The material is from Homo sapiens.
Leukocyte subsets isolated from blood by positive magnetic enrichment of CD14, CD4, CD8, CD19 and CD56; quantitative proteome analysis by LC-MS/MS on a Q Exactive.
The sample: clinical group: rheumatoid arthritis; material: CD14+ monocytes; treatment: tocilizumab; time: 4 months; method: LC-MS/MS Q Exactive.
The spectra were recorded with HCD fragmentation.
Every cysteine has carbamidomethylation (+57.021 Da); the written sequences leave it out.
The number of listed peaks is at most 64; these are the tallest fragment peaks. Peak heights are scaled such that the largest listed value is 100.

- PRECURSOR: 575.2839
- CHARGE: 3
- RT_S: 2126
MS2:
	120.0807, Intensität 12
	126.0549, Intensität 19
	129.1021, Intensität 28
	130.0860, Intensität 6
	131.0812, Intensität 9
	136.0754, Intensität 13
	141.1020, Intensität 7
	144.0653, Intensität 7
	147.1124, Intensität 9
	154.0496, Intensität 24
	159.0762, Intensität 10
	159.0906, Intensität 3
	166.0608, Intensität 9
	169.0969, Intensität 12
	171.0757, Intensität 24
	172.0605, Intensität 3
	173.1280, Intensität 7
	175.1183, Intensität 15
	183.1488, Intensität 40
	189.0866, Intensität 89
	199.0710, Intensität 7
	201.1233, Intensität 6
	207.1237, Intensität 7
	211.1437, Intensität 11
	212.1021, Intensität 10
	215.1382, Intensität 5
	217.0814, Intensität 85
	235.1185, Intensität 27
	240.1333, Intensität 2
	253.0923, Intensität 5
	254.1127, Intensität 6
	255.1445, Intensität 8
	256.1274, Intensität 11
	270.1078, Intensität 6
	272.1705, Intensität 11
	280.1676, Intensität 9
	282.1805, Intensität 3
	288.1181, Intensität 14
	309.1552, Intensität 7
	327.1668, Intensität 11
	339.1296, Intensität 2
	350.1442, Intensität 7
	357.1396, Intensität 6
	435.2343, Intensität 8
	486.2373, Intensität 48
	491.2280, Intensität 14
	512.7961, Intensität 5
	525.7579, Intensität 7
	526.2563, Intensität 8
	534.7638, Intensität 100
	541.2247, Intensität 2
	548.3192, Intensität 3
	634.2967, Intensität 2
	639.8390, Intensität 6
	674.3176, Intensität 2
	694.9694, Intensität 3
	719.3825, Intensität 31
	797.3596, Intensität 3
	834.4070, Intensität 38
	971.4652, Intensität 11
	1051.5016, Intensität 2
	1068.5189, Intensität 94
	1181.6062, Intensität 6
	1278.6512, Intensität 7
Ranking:
1. SEASAPIPHDGNLYPR 0.99
Chemical formula: C75H114N22O25
Calculated mass: 1722.8325 Da
Precursor mass error: -1.6 ppm
Matched intensity: 77%
Backbone bonds with an ion: 12 of 15
Neutral mass: 1722.830 Da
Order not shown by the fragments: S1-E2, S4-A5, G11-N12
Annotation: 131.0812 is internal AS-CO, 136.0754 is imm. Y, 141.1020 is internal AP-CO, 159.0762 is internal AS, 169.0969 is internal AP, 175.1183 is y1, 183.1488 is internal PI-CO, 189.0866 is a2, 199.0710 is b2-H2O, 207.1237 is internal PH-CO, 211.1437 is internal PI, 217.0814 is b2, 235.1185 is internal PH, 253.0923 is internal HD, 255.1445 is y2-NH3, 256.1274 is internal SAP, 270.1078 is b3-H2O, 272.1705 is y2, 282.1805 is internal API, 288.1181 is b3, 327.1668 is internal ASAP, 350.1442 is internal PHD, 357.1396 is b4-H2O, 435.2343 is y3, 486.2373 is y8++, 525.7579 is y9-H2O++, 526.2563 is y9-H2O++ iso1, 534.7638 is y9++, 548.3192 is y4, 634.2967 is internal PHDGNL, 719.3825 is y6, 834.4070 is y7, 971.4652 is y8, 1051.5016 is y9-NH3, 1068.5189 is y9, 1181.6062 is y10, 1278.6512 is y11